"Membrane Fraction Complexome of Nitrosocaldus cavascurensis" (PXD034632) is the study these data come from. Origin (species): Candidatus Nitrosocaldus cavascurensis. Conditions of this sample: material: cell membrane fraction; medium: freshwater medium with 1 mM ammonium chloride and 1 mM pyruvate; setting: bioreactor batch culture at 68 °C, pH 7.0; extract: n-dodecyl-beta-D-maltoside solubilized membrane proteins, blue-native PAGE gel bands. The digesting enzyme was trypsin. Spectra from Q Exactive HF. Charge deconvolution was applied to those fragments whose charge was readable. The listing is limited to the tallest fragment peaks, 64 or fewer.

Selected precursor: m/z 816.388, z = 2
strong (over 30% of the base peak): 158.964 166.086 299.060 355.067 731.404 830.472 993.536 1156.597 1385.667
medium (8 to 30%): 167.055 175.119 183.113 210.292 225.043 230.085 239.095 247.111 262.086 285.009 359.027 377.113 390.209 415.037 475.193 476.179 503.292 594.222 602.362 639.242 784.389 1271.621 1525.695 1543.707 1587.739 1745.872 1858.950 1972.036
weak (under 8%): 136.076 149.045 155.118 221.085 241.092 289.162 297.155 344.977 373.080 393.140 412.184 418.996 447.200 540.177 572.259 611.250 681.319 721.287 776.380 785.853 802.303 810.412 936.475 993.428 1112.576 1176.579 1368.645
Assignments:
ion	m/z
y1 +R	175.119
y2 +N	289.162
y3 +T	390.209
y4 +L	503.292
y5 +V	602.362
y6 +E	731.404
y7 +V	830.472
y8 +Y	993.536
y9 +Y	1156.597
y10 +D	1271.621
y11 +N	1385.667
b2 +VM[Oxidation]	247.111
b4 +ND	476.179
b5 +Y	639.242
b6 +Y	802.303
y11-NH3	1368.645
b2-CH4SO	183.113
b3-CH4SO	297.155
b4-CH4SO	412.184
a5	611.250
precursor-CH4SO^2+	784.389
int M[Oxidation]N	262.086
int M[Oxidation]ND	377.113
int NDY	393.140
int M[Oxidation]NDY	540.177
imm(Y)	136.076
Putative peptide: VM[Oxidation]NDYYVEVLTNR
Certainty: 99%
Chemical formula: C71H110N18O24S
Protein match: Uncharacterized protein (NCAV_1224, A0A2K5ARW8)